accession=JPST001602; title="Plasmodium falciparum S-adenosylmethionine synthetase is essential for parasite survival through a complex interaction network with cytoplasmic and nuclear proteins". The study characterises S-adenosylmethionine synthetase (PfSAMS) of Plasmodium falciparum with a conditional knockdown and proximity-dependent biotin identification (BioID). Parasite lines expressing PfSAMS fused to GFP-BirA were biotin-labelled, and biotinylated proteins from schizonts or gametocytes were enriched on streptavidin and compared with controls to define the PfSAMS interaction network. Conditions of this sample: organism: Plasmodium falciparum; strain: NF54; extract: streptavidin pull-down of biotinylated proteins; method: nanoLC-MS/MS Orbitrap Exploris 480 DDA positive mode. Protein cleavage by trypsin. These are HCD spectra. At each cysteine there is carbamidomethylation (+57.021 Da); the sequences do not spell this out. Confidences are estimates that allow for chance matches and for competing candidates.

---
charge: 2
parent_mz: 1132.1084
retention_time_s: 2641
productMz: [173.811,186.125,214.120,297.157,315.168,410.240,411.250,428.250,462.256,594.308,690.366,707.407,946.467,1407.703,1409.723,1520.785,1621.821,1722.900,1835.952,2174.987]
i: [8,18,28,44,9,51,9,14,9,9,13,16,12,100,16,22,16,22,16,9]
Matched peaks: 462.256 -> y4 | 690.366 -> y6 +LD | 1407.703 -> y12 | 1520.785 -> y13 +L | 1621.821 -> y14 +T | 1722.900 -> y15 +T | 1835.952 -> y16 +L | 214.120 -> b2 +NV | 315.168 -> b3 +T | 428.250 -> b4 +I | 297.157 -> b3-H2O | 410.240 -> b4-H2O | 186.125 -> a2
Candidate: NVTILTTLPTENYLLDLSDK (90%)
Modifications: none
Elemental formula: C101H167N23O35
Theoretical neutral mass: 2262.1995 Da
Cleavages seen: 9 of 19
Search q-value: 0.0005
Observed mass: 2262.202 Da